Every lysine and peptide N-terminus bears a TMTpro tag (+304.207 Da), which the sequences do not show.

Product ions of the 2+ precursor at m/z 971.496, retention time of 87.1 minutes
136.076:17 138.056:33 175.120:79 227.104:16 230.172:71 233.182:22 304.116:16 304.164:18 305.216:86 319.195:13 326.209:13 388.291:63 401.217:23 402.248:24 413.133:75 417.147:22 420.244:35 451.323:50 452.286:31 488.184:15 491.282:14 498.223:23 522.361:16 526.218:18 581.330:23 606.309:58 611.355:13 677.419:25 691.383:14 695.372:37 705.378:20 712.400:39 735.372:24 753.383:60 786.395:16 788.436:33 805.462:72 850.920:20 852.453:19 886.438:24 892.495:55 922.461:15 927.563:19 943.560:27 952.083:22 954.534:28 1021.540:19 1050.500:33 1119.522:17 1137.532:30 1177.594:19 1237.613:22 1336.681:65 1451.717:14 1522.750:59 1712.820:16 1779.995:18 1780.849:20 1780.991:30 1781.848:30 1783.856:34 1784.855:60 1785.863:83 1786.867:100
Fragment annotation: 175.120: y1 +R; 304.164: y2 +E; 401.217: y3 +P; 611.355: y5 +PL; 805.462: y7 +PP; 892.495: y8 +S; 1021.540: y9 +E; 1237.613: y11 +SE; 1336.681: y12 +V; 1451.717: y13 +D; 1522.750: y14 +A; 420.244: b1 +D; 491.282: b2 +A; 606.309: b3 +D; 705.378: b4 +V; 1050.500: b7 +SEE; 1137.532: b8 +S; 691.383: y6-NH3; 788.436: y7-NH3; 1119.522: b8-H2O; 305.216: cleaved tag
Likeliest peptide: DADVSEESPPPLPER, 0.99
Matched intensity: 37%
Source protein: Tyrosine-protein phosphatase non-receptor type 12 (Ptpn12, P35831)
Residues: 666-680
Organism: Mus musculus
Measured neutral mass: 1940.977 Da
Order taken from the database: S5-E6, P11-L12

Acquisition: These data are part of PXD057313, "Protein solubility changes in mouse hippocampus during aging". Species of origin: Mus musculus. Sample conditions: run type: fraction series; material: hippocampus; fraction: 9. The digesting enzyme was trypsin. The measurements used Orbitrap Exploris 480 as the mass spectrometer and HCD for fragmentation.